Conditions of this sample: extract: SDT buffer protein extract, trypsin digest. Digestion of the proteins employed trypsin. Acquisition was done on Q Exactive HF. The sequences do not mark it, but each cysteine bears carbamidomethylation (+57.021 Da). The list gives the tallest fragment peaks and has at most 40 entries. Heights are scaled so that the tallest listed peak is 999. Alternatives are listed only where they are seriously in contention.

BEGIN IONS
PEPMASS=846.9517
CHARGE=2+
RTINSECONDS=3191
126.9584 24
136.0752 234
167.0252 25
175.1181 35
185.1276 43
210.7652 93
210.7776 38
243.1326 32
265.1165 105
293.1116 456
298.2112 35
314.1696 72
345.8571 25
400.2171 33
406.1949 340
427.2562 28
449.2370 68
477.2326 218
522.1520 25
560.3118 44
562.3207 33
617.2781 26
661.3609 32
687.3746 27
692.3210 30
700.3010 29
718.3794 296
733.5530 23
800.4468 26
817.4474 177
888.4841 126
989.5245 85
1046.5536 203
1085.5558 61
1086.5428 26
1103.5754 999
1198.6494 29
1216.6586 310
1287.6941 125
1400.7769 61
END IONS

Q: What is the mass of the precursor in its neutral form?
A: The calculation (m/z − 1.00728) × 2 returns 1691.889 Da.

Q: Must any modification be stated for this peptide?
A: Negative.

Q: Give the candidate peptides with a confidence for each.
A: YELAIGGTAVGTGLNTR (0.99)

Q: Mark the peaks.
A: 1103.5754 -> y12, 293.1116 -> b2, 406.1949 -> b3, 1216.6586 -> y13, 718.3794 -> y7, 136.0752 -> imm(Y), 477.2326 -> b4, 1046.5536 -> y11, 817.4474 -> y8, 888.4841 -> y9, 1287.6941 -> y14, 265.1165 -> a2, 989.5245 -> y10, 314.1696 -> int ELA, 449.2370 -> a4, 1085.5558 -> y12-H2O, 1400.7769 -> y15, 560.3118 -> y5, 185.1276 -> int LA, 298.2112 -> int LAI, 175.1181 -> y1, 661.3609 -> y6, 243.1326 -> int EL, 1198.6494 -> y13-H2O, 427.2562 -> int ELAI, 1086.5428 -> y12-NH3

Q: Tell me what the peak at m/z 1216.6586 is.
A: m/z: 1216.6586 | Ion: y13 | Description: the last 13 residues (IGGTAVGTGLNTR), charge 1+